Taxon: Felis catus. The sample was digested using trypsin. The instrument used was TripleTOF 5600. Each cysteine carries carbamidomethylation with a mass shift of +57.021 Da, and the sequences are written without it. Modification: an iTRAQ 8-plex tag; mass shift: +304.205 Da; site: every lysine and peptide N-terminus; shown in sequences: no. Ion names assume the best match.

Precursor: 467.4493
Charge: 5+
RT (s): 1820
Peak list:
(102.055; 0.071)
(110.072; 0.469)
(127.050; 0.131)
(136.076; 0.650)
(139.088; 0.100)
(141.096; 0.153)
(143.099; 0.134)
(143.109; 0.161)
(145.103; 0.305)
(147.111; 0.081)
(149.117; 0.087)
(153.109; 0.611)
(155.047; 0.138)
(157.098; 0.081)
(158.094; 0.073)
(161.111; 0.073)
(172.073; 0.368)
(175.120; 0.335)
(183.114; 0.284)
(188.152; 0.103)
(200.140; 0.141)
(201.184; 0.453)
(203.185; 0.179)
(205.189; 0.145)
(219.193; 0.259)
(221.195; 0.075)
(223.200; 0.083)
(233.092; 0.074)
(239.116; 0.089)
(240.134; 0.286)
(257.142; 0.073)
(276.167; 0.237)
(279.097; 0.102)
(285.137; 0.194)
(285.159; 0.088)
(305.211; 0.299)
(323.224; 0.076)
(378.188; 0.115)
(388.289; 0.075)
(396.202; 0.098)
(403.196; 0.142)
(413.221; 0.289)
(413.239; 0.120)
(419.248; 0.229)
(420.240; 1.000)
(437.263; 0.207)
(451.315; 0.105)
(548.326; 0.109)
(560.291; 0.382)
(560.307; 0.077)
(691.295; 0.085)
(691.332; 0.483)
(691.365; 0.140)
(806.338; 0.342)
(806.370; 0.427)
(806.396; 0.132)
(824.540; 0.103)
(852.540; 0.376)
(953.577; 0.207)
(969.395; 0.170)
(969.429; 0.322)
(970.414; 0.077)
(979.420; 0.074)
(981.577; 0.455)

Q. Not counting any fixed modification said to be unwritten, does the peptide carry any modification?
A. No reportable modification.

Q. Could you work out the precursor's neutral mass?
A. By the relation M = (m/z − 1.00728) × 5, M is 2332.210 Da.

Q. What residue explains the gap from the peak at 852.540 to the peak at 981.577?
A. Subtraction gives 129.037, which matches the residue mass of glutamate (E) (129.043).

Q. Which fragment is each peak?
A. y1 (175.120), y2 (276.167), y3 (413.221), y4 (560.291), y5 (691.332), y6 (806.370), y7 (969.429), b1 (420.240), b2 (852.540), b3 (981.577), y1-NH3 (158.094), y3-NH3 (396.202), a2 (824.540), a3 (953.577), internal-VG (157.098), internal-GN (172.073), internal-HT (239.116), internal-FH-CO (257.142), internal-YD (279.097), internal-FH (285.137), immonium E (102.055), immonium H (110.072), immonium Y (136.076), cleaved tag (305.211)

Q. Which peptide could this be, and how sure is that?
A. DKEVGNLYDMFHTR
Confidence: confident

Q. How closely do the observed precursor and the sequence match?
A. Calculation gives m/z 467.4492, hence an error of +0.3 ppm.

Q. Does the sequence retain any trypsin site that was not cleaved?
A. Count: 1. Location: after K2.

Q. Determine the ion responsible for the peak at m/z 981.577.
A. The peak at m/z 981.577 comes from b3, that is, the first 3 residues (DKE), charge 1+.

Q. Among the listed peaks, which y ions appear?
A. y1, y2, y3, y4, y5, y6 and y7.